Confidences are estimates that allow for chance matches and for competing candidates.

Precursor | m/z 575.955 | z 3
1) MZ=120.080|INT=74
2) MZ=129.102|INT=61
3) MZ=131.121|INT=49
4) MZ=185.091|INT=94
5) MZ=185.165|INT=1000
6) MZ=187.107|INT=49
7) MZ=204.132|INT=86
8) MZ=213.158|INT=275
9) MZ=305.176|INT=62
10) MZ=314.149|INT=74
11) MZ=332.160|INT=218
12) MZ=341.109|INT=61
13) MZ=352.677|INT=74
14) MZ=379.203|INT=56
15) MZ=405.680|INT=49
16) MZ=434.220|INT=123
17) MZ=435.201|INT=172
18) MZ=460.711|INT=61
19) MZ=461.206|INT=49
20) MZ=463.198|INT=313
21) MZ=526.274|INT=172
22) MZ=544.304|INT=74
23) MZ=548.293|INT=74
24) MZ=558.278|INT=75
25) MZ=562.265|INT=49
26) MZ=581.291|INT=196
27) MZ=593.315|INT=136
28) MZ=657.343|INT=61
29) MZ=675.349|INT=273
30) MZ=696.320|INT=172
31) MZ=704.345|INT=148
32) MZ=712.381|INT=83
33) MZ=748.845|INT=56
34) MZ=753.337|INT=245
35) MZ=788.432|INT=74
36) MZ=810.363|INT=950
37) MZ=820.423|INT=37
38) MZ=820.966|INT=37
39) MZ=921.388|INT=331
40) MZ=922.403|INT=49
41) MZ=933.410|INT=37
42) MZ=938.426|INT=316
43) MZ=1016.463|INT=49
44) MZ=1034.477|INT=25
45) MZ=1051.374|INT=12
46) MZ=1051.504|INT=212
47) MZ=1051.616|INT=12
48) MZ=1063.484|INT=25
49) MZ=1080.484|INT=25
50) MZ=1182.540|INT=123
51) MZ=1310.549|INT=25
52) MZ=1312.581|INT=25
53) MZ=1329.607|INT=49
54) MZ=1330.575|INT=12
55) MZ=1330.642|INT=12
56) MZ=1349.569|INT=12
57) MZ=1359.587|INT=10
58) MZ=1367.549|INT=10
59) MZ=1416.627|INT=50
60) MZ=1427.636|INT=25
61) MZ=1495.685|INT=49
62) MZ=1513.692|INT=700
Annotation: imm(F) at 120.080, y1-H2O at 129.102, internal PS at 185.091, a2 at 185.165, y2-NH3 at 187.107, y2 at 204.132, b2 at 213.158, y3 at 305.176, internal PSF-H2O at 314.149, internal PSF at 332.160, y8++ at 405.680, y4 at 434.220, y9-H2O++ at 460.711, y9-NH3++ at 461.206, internal PSFM at 463.198, b5 at 544.304, y5 at 581.291, b6-H2O at 657.343, b6 at 675.349, y6 at 696.320, y14-NH3++ at 748.845, y7 at 753.337, b7 at 788.432, y8 at 810.363, y9-NH3 at 921.388, y9 at 938.426, y10-NH3 at 1034.477, y10 at 1051.504, y11 at 1182.540, y12-NH3 at 1312.581, y12 at 1329.607, y13 at 1416.627, y14-H2O at 1495.685, y14 at 1513.692
Top hit: VIPSFMLQGGDFETGK (0.99)
Mods: none; Formula: C78H120N18O24S; Calculated mass: 1724.8444 Da; Matched intensity: 81%; Bonds covered: 13 of 15; Measured neutral mass: 1724.843 Da

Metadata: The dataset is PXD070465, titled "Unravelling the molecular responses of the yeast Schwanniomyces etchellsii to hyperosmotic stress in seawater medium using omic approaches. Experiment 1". Conditions of this sample: organism: Schwanniomyces etchellsii; strain: CECT 11406; material: yeast cells. Cleavage enzyme: trypsin. Instrument for these spectra: TripleTOF 6600+.